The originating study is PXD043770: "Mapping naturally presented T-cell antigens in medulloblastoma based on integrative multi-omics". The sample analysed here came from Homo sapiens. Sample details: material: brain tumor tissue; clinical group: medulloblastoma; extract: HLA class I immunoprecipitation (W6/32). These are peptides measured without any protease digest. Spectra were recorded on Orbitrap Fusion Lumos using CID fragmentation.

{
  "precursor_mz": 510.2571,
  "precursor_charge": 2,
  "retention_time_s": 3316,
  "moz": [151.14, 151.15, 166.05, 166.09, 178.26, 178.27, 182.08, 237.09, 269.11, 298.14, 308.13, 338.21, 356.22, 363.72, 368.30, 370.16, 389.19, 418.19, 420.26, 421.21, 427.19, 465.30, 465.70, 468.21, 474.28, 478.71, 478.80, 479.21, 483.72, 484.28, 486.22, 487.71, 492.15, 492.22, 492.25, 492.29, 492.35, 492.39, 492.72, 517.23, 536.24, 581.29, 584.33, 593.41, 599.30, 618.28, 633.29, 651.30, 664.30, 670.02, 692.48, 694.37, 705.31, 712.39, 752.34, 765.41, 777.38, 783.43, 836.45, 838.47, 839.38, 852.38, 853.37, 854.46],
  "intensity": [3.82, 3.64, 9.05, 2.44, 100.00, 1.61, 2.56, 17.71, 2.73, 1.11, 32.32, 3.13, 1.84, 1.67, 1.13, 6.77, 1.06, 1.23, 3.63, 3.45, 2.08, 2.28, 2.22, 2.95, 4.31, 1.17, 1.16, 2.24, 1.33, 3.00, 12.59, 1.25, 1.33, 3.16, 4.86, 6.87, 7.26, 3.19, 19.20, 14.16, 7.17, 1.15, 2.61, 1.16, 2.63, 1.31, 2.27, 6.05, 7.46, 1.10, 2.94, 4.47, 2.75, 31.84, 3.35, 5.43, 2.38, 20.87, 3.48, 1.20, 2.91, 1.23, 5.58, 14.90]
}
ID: EIIQDLAAM[Oxidation] (confident)
Mods: oxidation on M9; Elemental formula: C43H74N10O16S; Organism: Homo sapiens; Stretches of unproven order: E1-I2
Annotation: y1 166.05, y2 237.09, y3 308.13, b3-H2O 338.21, b3 356.22, y4 421.21, b4 484.28, y5 536.24, b5-H2O 581.29, b5 599.30, y6 664.30, b6-H2O 694.37, b6 712.39, b7-H2O 765.41, y7 777.38, b7 783.43, b8-H2O 836.45, b8 854.46
Likely co-fragmented peptide: DTVSTFTSY, charge 2, m/z 510.73; its peaks: y1 182.08, y2 269.11, y3 370.16, y4 517.23, y5 618.28, b6 651.30, y6 705.31, b7 752.34, b8 839.38